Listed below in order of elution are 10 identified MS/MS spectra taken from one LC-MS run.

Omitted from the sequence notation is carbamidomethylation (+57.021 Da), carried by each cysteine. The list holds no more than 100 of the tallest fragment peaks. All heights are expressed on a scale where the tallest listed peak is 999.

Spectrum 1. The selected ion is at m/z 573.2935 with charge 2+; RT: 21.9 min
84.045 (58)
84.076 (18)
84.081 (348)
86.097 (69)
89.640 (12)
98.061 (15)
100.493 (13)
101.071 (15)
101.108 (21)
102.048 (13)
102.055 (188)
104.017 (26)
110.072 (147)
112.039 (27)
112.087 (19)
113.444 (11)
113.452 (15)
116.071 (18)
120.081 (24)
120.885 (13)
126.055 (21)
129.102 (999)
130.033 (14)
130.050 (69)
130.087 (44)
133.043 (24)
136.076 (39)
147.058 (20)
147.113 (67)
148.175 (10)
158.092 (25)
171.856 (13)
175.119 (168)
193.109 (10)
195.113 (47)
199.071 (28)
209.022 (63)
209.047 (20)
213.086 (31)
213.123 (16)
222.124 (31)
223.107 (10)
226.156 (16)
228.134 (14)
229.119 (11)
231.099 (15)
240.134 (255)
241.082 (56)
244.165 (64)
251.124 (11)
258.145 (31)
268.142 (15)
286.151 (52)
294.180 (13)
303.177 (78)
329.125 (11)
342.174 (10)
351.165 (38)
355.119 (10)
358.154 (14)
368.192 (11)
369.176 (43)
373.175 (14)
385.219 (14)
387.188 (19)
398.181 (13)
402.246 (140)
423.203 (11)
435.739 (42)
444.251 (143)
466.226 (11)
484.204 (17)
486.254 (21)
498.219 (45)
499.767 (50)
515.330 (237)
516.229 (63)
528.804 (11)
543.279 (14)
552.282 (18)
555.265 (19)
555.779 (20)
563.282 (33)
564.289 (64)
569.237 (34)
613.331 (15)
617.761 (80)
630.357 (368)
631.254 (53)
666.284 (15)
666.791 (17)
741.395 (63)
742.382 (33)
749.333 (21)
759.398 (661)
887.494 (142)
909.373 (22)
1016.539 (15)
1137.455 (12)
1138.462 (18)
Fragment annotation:
* 175.119 = y1 +R
* 303.177 = y2 +Q
* 402.246 = y3 +V
* 515.330 = y4 +I
* 630.357 = y5 +D
* 759.398 = y6 +E
* 887.494 = y7 +K
* 444.251 = y7++
* 1016.539 = y8 +E
* 130.050 = b1 +(+42.01)-S
* 387.188 = b3 +EK
* 516.229 = b4 +E
* 631.254 = b5 +D
* 158.092 = y1-NH3
* 286.151 = y2-NH3
* 385.219 = y3-NH3
* 613.331 = y5-NH3
* 741.395 = y6-H2O
* 435.739 = y7-NH3++
* 499.767 = y8-H2O++
* 241.082 = b2-H2O
* 369.176 = b3-H2O
* 498.219 = b4-H2O
* 102.055 = a1
* 231.099 = a2
* 564.289 = precursor-H2O++
* 228.134 = int(VQ)
* 229.119 = int(DI)
* 240.134 = int(EK-H2O)
* 258.145 = int(EK)
* 373.175 = int(KED)
* 486.254 = int(KEDI)
* 84.045 = imm E-H2O
* 84.081 = imm K-NH3
* 86.097 = imm L/I
* 101.071 = imm Q
* 101.108 = imm K
* 112.087 = imm R-NH3
ID: (+42.01)-SEKEDIVQR
Estimated confidence: 99%
Elemental formula: C47H80N14O19 | Precursor mass error: +0.0 ppm | Neutral mass: 1144.572 Da

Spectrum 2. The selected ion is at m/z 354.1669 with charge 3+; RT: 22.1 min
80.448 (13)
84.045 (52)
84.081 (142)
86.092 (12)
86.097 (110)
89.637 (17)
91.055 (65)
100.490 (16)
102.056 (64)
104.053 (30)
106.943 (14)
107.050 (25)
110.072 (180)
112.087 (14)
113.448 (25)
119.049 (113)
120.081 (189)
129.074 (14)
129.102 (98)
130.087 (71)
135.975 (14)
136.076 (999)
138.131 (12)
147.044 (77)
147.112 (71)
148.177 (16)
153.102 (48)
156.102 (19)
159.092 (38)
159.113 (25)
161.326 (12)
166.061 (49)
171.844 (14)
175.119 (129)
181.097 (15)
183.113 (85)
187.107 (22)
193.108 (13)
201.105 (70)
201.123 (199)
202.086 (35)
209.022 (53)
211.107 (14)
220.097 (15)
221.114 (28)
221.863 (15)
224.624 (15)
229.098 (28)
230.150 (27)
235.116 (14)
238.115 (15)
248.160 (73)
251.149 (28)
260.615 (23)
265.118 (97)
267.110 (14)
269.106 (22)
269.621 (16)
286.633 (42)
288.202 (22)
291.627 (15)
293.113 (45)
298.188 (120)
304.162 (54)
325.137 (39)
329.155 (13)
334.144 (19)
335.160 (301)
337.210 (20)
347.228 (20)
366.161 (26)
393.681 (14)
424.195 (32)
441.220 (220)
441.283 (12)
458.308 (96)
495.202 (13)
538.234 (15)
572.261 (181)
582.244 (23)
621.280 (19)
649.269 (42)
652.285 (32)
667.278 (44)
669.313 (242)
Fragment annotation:
* 175.119 = y1 +R
* 304.162 = y2 +E
* 441.220 = y3 +H
* 221.114 = y3++
* 572.261 = y4 +M
* 286.633 = y4++
* 669.313 = y5 +P
* 335.160 = y5++
* 293.113 = b2 +YE
* 424.195 = y3-NH3
* 652.285 = y5-NH3
* 265.118 = a2
* 201.105 = int(PM-CO)
* 229.098 = int(PM)
* 267.110 = int(HE)
* 269.106 = int(MH)
* 366.161 = int(PMH)
* 495.202 = int(PMHE)
* 84.045 = imm E-H2O
* 102.056 = imm E
* 104.053 = imm M
* 110.072 = imm H
* 112.087 = imm R-NH3
* 136.076 = imm Y
ID: YEVPMHER
Estimated confidence: 99%
Elemental formula: C46H69N13O14S | Precursor mass error: -1.8 ppm | Neutral mass: 1059.479 Da

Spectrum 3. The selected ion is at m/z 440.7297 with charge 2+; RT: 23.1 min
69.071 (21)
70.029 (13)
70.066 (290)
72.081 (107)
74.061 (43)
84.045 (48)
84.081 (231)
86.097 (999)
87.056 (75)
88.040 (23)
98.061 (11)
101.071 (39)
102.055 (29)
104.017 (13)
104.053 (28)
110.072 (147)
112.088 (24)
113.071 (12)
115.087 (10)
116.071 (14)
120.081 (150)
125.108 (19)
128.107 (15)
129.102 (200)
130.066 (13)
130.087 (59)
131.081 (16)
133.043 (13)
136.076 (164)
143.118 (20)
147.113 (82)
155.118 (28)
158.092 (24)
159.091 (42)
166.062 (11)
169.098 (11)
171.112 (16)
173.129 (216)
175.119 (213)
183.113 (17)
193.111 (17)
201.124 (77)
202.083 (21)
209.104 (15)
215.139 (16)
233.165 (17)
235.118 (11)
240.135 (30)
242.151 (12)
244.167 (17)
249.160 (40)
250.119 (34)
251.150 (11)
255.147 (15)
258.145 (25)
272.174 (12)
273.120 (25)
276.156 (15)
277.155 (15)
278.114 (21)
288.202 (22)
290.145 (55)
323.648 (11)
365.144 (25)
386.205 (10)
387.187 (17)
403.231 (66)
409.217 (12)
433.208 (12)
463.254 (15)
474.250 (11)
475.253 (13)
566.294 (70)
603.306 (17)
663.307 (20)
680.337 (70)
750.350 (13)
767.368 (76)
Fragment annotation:
* 175.119 = y1 +R
* 290.145 = y2 +D
* 403.231 = y3 +I
* 566.294 = y4 +Y
* 680.337 = y5 +N
* 767.368 = y6 +S
* 201.124 = b2 +LS
* 158.092 = y1-NH3
* 273.120 = y2-NH3
* 386.205 = y3-NH3
* 663.307 = y5-NH3
* 750.350 = y6-NH3
* 183.113 = b2-H2O
* 173.129 = a2
* 202.083 = int(SN)
* 249.160 = int(YI-CO)
* 250.119 = int(NY-CO)
* 277.155 = int(YI)
* 278.114 = int(NY)
* 365.144 = int(SNY)
* 86.097 = imm L/I
* 87.056 = imm N
* 88.040 = imm D
* 112.088 = imm R-NH3
* 136.076 = imm Y
ID: LSNYIDR
Estimated confidence: 99%
Elemental formula: C38H61N11O13 | Precursor mass error: -0.2 ppm | Neutral mass: 879.445 Da

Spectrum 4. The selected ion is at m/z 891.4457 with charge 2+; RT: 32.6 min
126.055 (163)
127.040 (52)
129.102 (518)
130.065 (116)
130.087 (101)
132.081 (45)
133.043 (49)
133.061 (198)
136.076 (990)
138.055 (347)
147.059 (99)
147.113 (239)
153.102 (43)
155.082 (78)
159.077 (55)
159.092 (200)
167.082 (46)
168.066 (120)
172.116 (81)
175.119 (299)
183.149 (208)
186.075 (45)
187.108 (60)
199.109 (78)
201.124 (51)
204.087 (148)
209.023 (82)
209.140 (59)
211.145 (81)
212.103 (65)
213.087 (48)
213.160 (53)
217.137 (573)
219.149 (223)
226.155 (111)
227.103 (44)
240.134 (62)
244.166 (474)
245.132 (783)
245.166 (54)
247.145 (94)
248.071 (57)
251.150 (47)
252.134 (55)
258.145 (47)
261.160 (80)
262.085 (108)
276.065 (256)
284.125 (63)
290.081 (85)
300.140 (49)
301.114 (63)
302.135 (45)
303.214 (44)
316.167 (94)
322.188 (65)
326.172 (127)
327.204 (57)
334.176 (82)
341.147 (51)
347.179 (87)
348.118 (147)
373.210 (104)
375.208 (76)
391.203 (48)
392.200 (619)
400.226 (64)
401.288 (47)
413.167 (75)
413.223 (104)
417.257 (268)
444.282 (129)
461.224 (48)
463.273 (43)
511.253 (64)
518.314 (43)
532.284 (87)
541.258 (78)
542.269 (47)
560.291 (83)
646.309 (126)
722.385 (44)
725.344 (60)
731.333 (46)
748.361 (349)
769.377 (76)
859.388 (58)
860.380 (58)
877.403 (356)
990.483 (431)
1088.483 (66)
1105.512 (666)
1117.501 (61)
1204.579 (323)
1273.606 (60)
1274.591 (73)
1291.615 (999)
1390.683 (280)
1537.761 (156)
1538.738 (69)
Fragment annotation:
* 175.119 = y1 +R
* 303.214 = y2 +K
* 417.257 = y3 +N
* 532.284 = y4 +D
* 748.361 = y6 +SE
* 877.403 = y7 +E
* 990.483 = y8 +I
* 1105.512 = y9 +D
* 1204.579 = y10 +V
* 1291.615 = y11 +S
* 646.309 = y11++
* 1390.683 = y12 +V
* 1537.761 = y13 +F
* 769.377 = y13++
* 245.132 = b2 +ML
* 392.200 = b3 +F
* 400.226 = y3-NH3
* 731.333 = y6-NH3
* 859.388 = y7-H2O
* 860.380 = y7-NH3
* 1088.483 = y9-NH3
* 1273.606 = y11-H2O
* 1274.591 = y11-NH3
* 560.291 = b5-H2O
* 217.137 = a2
* 187.108 = int(VS)
* 219.149 = int(FV-CO)
* 247.145 = int(FV)
* 261.160 = int(LF)
* 284.125 = int(SVD-H2O)
* 302.135 = int(SVD)
* 316.167 = int(FVS-H2O)
* 334.176 = int(FVS)
ID: MLFVSVDIESEDNKR
Estimated confidence: 90%
Elemental formula: C76H124N20O27S | Precursor mass error: +5.8 ppm | Neutral mass: 1780.877 Da

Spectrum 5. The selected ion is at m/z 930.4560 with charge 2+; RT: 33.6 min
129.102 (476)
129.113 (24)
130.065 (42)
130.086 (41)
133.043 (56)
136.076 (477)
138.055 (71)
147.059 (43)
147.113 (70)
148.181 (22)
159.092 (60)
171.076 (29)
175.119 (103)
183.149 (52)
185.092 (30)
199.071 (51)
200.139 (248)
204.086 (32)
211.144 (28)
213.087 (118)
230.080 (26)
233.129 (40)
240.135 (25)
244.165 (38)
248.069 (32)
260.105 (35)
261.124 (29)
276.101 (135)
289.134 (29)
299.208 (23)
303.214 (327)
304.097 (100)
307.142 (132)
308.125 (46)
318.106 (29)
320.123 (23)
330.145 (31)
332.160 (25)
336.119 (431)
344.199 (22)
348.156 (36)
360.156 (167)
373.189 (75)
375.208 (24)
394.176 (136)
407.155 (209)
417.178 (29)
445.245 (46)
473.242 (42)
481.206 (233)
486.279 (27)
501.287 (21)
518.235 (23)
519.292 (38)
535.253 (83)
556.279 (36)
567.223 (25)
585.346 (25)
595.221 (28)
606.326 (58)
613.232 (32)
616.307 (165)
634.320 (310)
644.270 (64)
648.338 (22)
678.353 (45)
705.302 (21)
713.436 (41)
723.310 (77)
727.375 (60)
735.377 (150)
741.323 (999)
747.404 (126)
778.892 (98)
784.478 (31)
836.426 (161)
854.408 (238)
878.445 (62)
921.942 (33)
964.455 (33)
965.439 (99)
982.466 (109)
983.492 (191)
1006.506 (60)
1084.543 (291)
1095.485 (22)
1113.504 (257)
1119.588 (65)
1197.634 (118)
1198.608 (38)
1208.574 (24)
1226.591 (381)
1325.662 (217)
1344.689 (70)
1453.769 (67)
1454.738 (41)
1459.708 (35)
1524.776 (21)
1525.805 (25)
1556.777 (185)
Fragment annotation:
* 147.113 = y1 +K
* 307.142 = y2 +C
* 394.176 = y3 +S
* 481.206 = y4 +S
* 644.270 = y5 +Y
* 741.323 = y6 +P
* 854.408 = y7 +L
* 982.466 = y8 +Q
* 1113.504 = y9 +M
* 1226.591 = y10 +L
* 1325.662 = y11 +V
* 1453.769 = y12 +K
* 727.375 = y12++
* 1524.776 = y13 +A
* 336.119 = b3 +DGY
* 407.155 = b4 +A
* 535.253 = b5 +K
* 634.320 = b6 +V
* 747.404 = b7 +L
* 878.445 = b8 +M
* 1006.506 = b9 +Q
* 1119.588 = b10 +L
* 129.102 = y1-H2O
* 130.086 = y1-NH3
* 289.134 = y2-H2O
* 723.310 = y6-H2O
* 964.455 = y8-H2O
* 965.439 = y8-NH3
* 1095.485 = y9-H2O
* 1208.574 = y10-H2O
* 318.106 = b3-H2O
* 616.307 = b6-H2O
* 308.125 = a3
* 606.326 = a6
* 921.942 = precursor-NH3++
* 183.149 = int(LP-CO)
* 200.139 = int(AK)
* 211.144 = int(LP)
* 233.129 = int(PY-CO)
* 248.069 = int(SC)
* 260.105 = int(MQ)
* 261.124 = int(PY)
* 299.208 = int(AKV)
* 330.145 = int(PYS-H2O)
* 344.199 = int(VLM)
* 348.156 = int(PYS)
* 373.189 = int(LMQ)
* 595.221 = int(PYSSC)
* 133.043 = imm C(cam)
* 136.076 = imm Y
ID: DGYAKVLMQLPYSSCK
Estimated confidence: 99%
Elemental formula: C82H130N20O25S2 | Precursor mass error: +0.9 ppm | Neutral mass: 1858.897 Da

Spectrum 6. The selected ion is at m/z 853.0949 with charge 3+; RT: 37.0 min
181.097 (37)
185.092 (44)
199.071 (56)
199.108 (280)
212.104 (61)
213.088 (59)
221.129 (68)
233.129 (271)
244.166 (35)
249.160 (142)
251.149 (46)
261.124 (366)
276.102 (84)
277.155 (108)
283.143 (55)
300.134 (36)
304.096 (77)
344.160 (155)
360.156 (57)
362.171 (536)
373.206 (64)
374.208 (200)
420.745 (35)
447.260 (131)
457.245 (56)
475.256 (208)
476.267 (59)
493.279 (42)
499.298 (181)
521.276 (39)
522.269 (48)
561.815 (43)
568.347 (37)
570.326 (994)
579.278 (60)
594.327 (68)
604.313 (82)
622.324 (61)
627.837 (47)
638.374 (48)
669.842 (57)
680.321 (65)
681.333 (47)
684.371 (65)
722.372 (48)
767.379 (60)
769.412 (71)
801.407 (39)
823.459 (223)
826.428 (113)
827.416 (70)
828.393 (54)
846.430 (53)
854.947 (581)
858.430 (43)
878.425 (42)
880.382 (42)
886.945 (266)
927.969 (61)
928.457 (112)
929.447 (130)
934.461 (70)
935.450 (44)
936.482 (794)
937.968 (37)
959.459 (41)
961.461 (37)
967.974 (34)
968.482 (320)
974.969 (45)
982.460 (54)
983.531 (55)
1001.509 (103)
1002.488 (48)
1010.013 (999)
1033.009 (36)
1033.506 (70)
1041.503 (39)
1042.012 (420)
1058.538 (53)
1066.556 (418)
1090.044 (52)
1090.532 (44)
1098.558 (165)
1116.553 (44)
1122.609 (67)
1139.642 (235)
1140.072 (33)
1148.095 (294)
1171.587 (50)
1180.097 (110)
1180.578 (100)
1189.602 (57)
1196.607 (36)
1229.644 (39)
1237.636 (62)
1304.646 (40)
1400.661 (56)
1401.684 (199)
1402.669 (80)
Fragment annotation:
* 499.298 = y4
* 420.745 = y7++ +GQR
* 1139.642 = y9 +WI
* 570.326 = y9++
* 627.837 = y10++ +D
* 684.371 = y11++ +L
* 801.407 = y13++ +SM(+15.99)
* 858.430 = y14++ +N
* 886.945 = y15++ +G
* 968.482 = y16++ +Y
* 1042.012 = y17++ +F
* 1098.558 = y18++ +L
* 1180.097 = y19++ +Y
* 199.108 = b2 +TP
* 362.171 = b3 +Y
* 475.256 = b4 +L
* 622.324 = b5 +F
* 638.374 = y5-NH3
* 823.459 = y7-NH3
* 1122.609 = y9-NH3
* 561.815 = y9-NH3++
* 1237.636 = y10-NH3
* 769.412 = y13-CH4SO++
* 854.947 = y15-CH4SO++
* 878.425 = y15-NH3++
* 936.482 = y16-CH4SO++
* 959.459 = y16-H2O++
* 1010.013 = y17-CH4SO++
* 1033.009 = y17-H2O++
* 1033.506 = y17-NH3++
* 1066.556 = y18-CH4SO++
* 1090.044 = y18-NH3++
* 1171.587 = y19-NH3++
* 181.097 = b2-H2O
* 344.160 = b3-H2O
* 457.245 = b4-H2O
* 604.313 = b5-H2O
* 767.379 = b6-H2O
* 447.260 = a4
* 594.327 = a5
* 212.104 = int(PN)
* 233.129 = int(PY-CO)
* 249.160 = int(YL-CO)
* 261.124 = int(PY)
* 277.155 = int(YL)
* 374.208 = int(PYL)
* 521.276 = int(PYLF)
ID: TPYLFYGNSM(+15.99)LDWIGQRPNLR
Estimated confidence: 99%
Elemental formula: C117H173N31O32S | Precursor mass error: +1.8 ppm | Neutral mass: 2556.263 Da

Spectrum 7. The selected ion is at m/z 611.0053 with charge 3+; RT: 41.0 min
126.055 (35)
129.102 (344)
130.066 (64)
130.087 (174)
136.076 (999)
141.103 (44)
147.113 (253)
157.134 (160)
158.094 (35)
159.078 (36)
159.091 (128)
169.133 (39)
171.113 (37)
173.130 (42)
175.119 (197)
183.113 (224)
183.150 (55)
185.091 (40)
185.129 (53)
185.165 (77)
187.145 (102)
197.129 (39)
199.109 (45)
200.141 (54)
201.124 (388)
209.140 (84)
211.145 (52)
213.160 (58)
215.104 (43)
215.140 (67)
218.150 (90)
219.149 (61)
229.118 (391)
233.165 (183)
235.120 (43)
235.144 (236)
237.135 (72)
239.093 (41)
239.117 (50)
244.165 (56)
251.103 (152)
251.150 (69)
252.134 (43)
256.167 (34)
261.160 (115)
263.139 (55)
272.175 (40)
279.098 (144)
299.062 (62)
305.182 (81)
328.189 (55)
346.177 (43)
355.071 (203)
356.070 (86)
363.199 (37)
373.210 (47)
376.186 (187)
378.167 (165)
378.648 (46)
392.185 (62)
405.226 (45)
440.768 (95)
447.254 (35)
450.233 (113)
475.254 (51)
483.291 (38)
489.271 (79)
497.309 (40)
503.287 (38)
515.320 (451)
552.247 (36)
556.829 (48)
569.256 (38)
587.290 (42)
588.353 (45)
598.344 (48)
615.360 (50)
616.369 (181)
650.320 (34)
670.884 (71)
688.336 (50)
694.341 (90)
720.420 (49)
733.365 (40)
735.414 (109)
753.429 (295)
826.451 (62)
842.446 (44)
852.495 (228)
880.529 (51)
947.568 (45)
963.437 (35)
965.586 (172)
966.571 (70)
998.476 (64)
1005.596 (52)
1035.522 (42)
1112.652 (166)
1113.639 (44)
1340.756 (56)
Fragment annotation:
* 147.113 = y1 +K
* 218.150 = y2 +A
* 305.182 = y3 +S
* 515.320 = y5 +PL
* 616.369 = y6 +T
* 753.429 = y7 +H
* 852.495 = y8 +V
* 965.586 = y9 +L
* 483.291 = y9++
* 1112.652 = y10 +F
* 556.829 = y10++
* 1340.756 = y12 +DL
* 670.884 = y12++
* 720.420 = y13++ +V
* 229.118 = b2 +LD
* 392.185 = b3 +Y
* 129.102 = y1-H2O
* 130.087 = y1-NH3
* 200.141 = y2-H2O
* 497.309 = y5-H2O
* 735.414 = y7-H2O
* 947.568 = y9-H2O
* 201.124 = a2
* 159.078 = int(SA)
* 171.113 = int(TP-CO)
* 183.150 = int(PL-CO)
* 185.165 = int(LV-CO)
* 199.109 = int(TP)
* 209.140 = int(VH-CO)
* 211.145 = int(PL)
* 213.160 = int(LV)
* 215.104 = int(VD)
* 233.165 = int(LF-CO)
* 235.144 = int(YV-CO)
* 237.135 = int(VH)
* 239.117 = int(HT)
* 251.103 = int(DY-CO)
* 261.160 = int(LF)
* 263.139 = int(YV)
* 279.098 = int(DY)
* 328.189 = int(VDL)
* 376.186 = int(DLF)
* 378.167 = int(DYV)
* 475.254 = int(VDLF)
* 489.271 = int(DLFL)
* 136.076 = imm Y
ID: LDYVDLFLVHTPLSAK
Estimated confidence: 99%
Elemental formula: C87H135N19O24 | Precursor mass error: +0.7 ppm | Neutral mass: 1829.994 Da

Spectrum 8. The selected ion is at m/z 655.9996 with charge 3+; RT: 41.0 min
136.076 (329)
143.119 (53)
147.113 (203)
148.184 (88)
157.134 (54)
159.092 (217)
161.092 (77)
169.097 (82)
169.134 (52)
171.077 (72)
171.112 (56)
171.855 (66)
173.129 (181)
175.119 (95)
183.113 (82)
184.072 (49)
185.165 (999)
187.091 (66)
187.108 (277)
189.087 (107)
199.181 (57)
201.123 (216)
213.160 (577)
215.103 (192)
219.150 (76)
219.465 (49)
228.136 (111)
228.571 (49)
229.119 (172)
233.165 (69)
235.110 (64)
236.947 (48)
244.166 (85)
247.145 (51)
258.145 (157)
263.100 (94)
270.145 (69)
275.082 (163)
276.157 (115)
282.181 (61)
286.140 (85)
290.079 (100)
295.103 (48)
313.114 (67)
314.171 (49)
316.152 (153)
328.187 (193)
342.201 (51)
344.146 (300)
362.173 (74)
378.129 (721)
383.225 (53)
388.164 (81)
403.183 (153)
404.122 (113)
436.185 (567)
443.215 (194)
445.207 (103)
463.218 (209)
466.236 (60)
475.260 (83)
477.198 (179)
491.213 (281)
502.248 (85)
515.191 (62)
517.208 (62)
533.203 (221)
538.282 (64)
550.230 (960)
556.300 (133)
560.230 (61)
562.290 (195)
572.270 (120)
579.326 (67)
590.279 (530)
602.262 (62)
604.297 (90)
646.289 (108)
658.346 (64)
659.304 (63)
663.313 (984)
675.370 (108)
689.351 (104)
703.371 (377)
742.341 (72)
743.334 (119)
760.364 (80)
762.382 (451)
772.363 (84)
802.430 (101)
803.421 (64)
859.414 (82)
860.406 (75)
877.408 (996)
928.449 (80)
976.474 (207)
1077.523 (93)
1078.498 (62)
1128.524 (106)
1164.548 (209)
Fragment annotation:
* 147.113 = y1 +K
* 276.157 = y2 +E
* 436.185 = y3 +C
* 550.230 = y4 +N
* 663.313 = y5 +I
* 762.382 = y6 +V
* 877.408 = y7 +D
* 976.474 = y8 +V
* 1077.523 = y9 +T
* 1164.548 = y10 +S
* 213.160 = b2 +IV
* 475.260 = b4 +FD
* 590.279 = b5 +D
* 703.371 = b6 +L
* 802.430 = b7 +V
* 258.145 = y2-H2O
* 533.203 = y4-NH3
* 646.289 = y5-NH3
* 572.270 = b5-H2O
* 185.165 = a2
* 562.290 = a5
* 675.370 = a6
* 161.092 = int(ST-CO)
* 169.097 = int(VS-H2O)
* 171.077 = int(ST-H2O)
* 173.129 = int(TV-CO)
* 183.113 = int(TV-H2O)
* 187.108 = int(VS)
* 189.087 = int(ST)
* 201.123 = int(TV)
* 215.103 = int(VD)
* 219.150 = int(VF-CO)
* 228.136 = int(IN)
* 229.119 = int(DL)
* 235.110 = int(FD-CO)
* 247.145 = int(VF)
* 263.100 = int(FD)
* 275.082 = int(NC)
* 290.079 = int(CE)
* 314.171 = int(VDV)
* 316.152 = int(TVD)
* 328.187 = int(DLV)
* 344.146 = int(DDL)
* 362.173 = int(VFD)
* 378.129 = int(FDD)
* 388.164 = int(INC)
* 403.183 = int(STVD)
* 404.122 = int(NCE)
* 443.215 = int(DDLV)
* 477.198 = int(VFDD)
* 491.213 = int(FDDL)
* 517.208 = int(INCE)
ID: IVFDDLVSTVDVINCEK
Estimated confidence: 99%
Elemental formula: C86H140N20O30S | Precursor mass error: +0.2 ppm | Neutral mass: 1964.977 Da

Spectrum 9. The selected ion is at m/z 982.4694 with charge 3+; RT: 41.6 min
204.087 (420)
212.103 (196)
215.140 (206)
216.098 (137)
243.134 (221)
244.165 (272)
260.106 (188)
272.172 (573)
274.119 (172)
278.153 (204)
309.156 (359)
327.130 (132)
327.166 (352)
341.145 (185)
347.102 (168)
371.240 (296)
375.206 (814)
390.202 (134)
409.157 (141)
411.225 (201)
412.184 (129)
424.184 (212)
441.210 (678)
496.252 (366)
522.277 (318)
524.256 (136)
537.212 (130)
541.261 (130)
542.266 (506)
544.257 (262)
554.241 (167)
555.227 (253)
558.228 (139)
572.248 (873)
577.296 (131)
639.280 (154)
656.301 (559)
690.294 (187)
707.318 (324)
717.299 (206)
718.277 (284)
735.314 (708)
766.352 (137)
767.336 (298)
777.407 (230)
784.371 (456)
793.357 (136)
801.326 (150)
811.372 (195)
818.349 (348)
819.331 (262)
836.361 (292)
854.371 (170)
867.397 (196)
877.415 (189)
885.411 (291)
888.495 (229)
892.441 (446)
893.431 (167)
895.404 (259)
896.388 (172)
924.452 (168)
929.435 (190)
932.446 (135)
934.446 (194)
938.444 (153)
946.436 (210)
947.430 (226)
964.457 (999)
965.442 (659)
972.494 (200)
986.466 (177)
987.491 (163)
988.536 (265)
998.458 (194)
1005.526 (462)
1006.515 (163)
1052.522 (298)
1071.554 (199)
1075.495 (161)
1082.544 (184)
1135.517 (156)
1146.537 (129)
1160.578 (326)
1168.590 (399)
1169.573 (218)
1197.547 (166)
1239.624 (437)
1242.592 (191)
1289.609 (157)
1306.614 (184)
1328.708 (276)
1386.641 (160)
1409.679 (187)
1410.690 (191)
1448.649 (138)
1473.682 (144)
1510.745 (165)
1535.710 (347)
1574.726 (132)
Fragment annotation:
* 272.172 = y2 +PR
* 371.240 = y3 +V
* 988.536 = y8
* 1160.578 = y10 +GD
* 1448.649 = y12 +CQ
* 1535.710 = y13 +S
* 947.430 = y16++ +MQV
* 811.372 = b8
* 924.452 = b9 +L
* 1052.522 = b11 +GA
* 656.301 = b13++ +MQ
* 1410.690 = b14 +V
* 938.444 = y16-H2O++
* 793.357 = b8-H2O
ID: GGHLDMTVLGAMQVSCQGDFANWVVPR
Estimated confidence: 90%
Elemental formula: C127H197N37O38S3 | Precursor mass error: +2.8 ppm | Neutral mass: 2944.386 Da

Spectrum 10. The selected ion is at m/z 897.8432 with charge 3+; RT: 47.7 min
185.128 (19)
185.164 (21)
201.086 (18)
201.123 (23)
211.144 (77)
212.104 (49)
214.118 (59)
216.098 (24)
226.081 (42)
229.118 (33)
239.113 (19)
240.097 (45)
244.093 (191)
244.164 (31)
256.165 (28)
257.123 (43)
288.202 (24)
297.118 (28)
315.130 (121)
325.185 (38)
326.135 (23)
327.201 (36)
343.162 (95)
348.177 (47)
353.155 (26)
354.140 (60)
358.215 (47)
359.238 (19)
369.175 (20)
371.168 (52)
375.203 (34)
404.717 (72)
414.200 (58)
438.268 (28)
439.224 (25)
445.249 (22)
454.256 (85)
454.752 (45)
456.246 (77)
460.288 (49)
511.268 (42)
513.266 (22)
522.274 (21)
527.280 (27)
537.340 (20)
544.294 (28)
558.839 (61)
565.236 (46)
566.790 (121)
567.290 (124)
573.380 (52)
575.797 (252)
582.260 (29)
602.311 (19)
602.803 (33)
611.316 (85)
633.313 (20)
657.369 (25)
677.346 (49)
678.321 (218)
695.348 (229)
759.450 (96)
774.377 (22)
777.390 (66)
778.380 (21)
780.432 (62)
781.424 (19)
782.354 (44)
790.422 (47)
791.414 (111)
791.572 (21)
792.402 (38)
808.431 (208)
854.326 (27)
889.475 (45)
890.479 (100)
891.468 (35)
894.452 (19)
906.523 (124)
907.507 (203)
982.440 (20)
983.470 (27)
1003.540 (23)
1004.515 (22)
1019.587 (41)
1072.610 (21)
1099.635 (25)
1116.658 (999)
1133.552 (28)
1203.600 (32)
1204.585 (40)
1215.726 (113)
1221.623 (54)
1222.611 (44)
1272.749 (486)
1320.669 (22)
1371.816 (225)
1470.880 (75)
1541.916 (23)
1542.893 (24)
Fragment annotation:
* 288.202 = y2 +LR
* 359.238 = y3 +A
* 460.288 = y4 +T
* 573.380 = y5 +L
* 759.450 = y6 +W
* 906.523 = y7 +F
* 1019.587 = y8 +L
* 1116.658 = y9 +P
* 558.839 = y9++
* 1215.726 = y10 +V
* 1272.749 = y11 +G
* 1371.816 = y12 +V
* 1470.880 = y13 +V
* 1541.916 = y14 +A
* 257.123 = b2 +QQ
* 371.168 = b3 +N
* 582.260 = b5 +PN
* 695.348 = b6 +I
* 808.431 = b7 +I
* 907.507 = b8 +V
* 1221.623 = b11 +NEA
* 445.249 = y7-NH3++
* 1099.635 = y9-NH3
* 239.113 = b2-H2O
* 240.097 = b2-NH3
* 353.155 = b3-H2O
* 354.140 = b3-NH3
* 565.236 = b5-NH3
* 677.346 = b6-H2O
* 678.321 = b6-NH3
* 790.422 = b7-H2O
* 791.414 = b7-NH3
* 889.475 = b8-H2O
* 890.479 = b8-NH3
* 1003.540 = b9-H2O
* 1004.515 = b9-NH3
* 1133.552 = b10-NH3
* 1203.600 = b11-H2O
* 1204.585 = b11-NH3
* 780.432 = a7
* 185.128 = int(AL)
* 201.086 = int(EA)
* 211.144 = int(PL)
* 212.104 = int(NP)
* 214.118 = int(VN)
* 216.098 = int(NE-CO)
* 226.081 = int(NE-H2O)
* 244.093 = int(NE)
* 256.165 = int(VVG)
* 297.118 = int(NEA-H2O)
* 315.130 = int(NEA)
* 325.185 = int(PNI)
* 327.201 = int(IVN)
* 343.162 = int(VNE)
* 358.215 = int(PLF)
* 414.200 = int(VNEA)
* 438.268 = int(PNII)
* 456.246 = int(IVNE)
* 537.340 = int(PNIIV)
* 544.294 = int(PLFW)
ID: QQNPNIIVNEAVVGVPLFWLTALR
Estimated confidence: 90%
Elemental formula: C125H199N33O33 | Precursor mass error: +6.3 ppm | Neutral mass: 2690.508 Da

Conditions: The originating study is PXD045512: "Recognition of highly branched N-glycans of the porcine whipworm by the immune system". The sample derives from Trichuris suis. Digestion: trypsin. Analysis was carried out on Q Exactive.